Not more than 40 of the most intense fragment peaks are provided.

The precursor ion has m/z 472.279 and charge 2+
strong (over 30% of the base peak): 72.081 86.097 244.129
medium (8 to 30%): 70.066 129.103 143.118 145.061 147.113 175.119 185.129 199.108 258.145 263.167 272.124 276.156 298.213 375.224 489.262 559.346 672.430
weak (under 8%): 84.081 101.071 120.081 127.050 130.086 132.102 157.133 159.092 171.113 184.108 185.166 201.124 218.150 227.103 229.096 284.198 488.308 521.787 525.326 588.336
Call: [+57.0215]-DVLAIVEK
Estimated confidence: 65%
Alternative assignments: D[+57.0215]VLAIVEK (confidence 5%)
These differ only in where the modification sits.
Fragment assignments, assuming the first: 147.11: y1, 276.16: y2, 375.22: y3, 488.31: y4, 559.35: y5, 672.43: y6, 272.12: b2, 129.10: y1-H2O, 130.09: y1-NH3, 258.15: y2-H2O, 145.06: a1, 244.13: a2, 157.13: int. LA-CO, 185.13: int. LA, 284.20: int. VLA, 298.21: int. LAI, 72.08: imm. V, 84.08: imm. K-NH3, 86.10: imm. L/I

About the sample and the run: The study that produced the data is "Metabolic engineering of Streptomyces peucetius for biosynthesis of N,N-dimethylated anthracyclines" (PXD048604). Derived from Streptomyces peucetius subsp. caesius. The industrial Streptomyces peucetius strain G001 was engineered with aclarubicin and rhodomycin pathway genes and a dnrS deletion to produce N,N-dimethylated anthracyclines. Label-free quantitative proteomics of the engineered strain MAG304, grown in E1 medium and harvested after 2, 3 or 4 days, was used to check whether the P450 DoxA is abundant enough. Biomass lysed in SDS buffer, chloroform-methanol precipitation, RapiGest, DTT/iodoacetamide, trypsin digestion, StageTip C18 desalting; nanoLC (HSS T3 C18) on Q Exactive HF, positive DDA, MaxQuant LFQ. Digest: trypsin. Fragmentation: HCD; instrument: Q Exactive HF.